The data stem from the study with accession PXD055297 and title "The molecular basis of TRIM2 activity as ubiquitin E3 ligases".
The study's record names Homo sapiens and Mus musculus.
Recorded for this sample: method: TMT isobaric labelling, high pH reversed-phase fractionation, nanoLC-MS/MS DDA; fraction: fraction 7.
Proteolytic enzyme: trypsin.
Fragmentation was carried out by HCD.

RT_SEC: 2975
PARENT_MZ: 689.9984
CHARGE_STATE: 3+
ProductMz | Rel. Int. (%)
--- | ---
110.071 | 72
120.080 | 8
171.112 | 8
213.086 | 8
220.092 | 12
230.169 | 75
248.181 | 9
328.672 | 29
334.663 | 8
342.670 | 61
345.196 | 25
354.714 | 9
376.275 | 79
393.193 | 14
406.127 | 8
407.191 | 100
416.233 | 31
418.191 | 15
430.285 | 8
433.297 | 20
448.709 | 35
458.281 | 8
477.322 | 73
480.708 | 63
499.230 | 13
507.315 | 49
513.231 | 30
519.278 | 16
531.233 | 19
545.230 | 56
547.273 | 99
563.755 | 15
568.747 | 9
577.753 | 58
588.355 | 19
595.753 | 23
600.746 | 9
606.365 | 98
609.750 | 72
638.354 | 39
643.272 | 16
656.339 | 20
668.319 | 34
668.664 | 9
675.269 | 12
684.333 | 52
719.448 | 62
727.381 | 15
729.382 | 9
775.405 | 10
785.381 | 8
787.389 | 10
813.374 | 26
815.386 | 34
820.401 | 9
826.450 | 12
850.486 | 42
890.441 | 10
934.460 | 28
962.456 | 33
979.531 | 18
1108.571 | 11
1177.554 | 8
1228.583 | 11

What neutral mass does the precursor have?
In daltons, 2066.973, from (m/z − 1.00728) × 3.

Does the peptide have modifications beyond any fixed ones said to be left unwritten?
Yes (a TMT 6/10/11-plex tag on the N-terminus, oxidation on M6 and a TMT 6/10/11-plex tag on K13).

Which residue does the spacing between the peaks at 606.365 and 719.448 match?
Observed 113.083, residue mass 113.084, matched to leucine or isoleucine (L/I).

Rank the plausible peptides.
{"[TMT6plex]-DAMHEM[Oxidation]EEMIETK[TMT6plex]": 0.99}

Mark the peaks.
Imm-H (110.071), intact tag (230.169), b4++ (342.670), b1 (345.196), y1 (376.275), int EM[Oxidation]E (406.127), b5++ (407.191), b2 (416.233), y2 (477.322), b6++ (480.708), a3 (519.278), b7++ (545.230), b3 (547.273), y3-H2O (588.355), b8-H2O++ (600.746), y3 (606.365), b8++ (609.750), a4 (656.339), precursor-CH4SO+++ (668.664), b9++ (675.269), b4 (684.333), y4 (719.448), a5 (785.381), b5 (813.374), y5 (850.486), y6 (979.531), y7 (1108.571)

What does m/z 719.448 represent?
The peak at m/z 719.448 is the ion y4, which here means the last 4 residues (IETK), charge 1+.

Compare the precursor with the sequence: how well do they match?
The deviation from the calculated m/z of 689.9982 is +0.3 ppm.